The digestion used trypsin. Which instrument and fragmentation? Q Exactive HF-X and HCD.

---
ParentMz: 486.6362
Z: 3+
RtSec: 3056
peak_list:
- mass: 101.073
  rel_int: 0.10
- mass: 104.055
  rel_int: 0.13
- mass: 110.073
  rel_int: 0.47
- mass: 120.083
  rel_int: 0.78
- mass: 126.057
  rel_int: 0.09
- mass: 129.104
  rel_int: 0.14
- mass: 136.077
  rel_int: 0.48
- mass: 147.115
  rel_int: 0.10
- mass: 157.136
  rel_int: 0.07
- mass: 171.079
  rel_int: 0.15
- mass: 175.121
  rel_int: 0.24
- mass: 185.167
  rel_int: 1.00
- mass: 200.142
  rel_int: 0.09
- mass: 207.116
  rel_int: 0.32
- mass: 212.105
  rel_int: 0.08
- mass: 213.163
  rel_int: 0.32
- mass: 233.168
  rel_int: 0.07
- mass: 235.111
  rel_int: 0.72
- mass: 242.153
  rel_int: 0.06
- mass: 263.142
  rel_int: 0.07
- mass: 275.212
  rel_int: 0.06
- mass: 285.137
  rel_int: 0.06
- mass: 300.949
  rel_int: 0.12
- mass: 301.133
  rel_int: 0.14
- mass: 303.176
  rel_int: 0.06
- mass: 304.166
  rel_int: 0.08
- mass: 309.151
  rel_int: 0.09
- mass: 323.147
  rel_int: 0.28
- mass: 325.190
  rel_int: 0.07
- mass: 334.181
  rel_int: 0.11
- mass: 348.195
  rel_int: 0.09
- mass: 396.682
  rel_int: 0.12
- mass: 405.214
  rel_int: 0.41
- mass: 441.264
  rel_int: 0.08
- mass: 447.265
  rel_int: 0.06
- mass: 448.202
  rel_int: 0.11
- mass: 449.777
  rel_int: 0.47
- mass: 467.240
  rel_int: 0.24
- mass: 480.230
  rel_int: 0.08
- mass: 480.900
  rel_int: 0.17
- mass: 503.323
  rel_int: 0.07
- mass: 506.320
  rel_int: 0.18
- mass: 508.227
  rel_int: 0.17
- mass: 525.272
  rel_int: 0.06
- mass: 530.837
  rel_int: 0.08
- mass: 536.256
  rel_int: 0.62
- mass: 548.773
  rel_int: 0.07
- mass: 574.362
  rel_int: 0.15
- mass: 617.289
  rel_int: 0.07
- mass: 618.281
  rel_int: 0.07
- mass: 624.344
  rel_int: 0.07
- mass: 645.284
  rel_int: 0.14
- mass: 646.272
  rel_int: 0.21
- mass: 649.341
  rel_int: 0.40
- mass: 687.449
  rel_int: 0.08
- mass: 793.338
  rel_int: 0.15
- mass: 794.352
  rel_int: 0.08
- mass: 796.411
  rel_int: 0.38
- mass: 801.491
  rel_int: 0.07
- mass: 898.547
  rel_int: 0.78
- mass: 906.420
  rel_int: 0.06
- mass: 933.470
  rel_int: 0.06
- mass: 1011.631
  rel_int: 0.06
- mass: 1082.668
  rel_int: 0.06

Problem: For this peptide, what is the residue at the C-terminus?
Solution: Lysine, symbol K.

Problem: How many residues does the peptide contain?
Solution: The peptide has 13 residues.

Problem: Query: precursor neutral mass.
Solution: 1456.887 Da, from (m/z − 1.00728) × 3.

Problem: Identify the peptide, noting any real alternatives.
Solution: LVYALPNLAEVKK
Assignment confidence: near certain

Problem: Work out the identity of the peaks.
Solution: y1 = 147.12, y2 = 275.21, y4 = 503.32, y5 = 574.36, y6 = 687.45, y7 = 801.49, y8 = 898.55, y8^2 = 449.78, y9 = 1011.63, y9^2 = 506.32, y10 = 1082.67, b2 = 213.16, b4 = 447.27, y1-H2O = 129.10, y8-NH3^2 = 441.26, a2 = 185.17, LPN internal = 325.19, VYA internal = 334.18, YAL internal = 348.20, PNLAE internal = 525.27, PNLAEV internal = 624.34, immonium Y = 136.08
Further peaks fit a co-eluting peptide: QSFYHFLMTER [z=3] - y1 = 175.12, y2 = 304.17, y3 = 405.21, y4 = 536.26, y5 = 649.34, y6 = 796.41, y7 = 933.47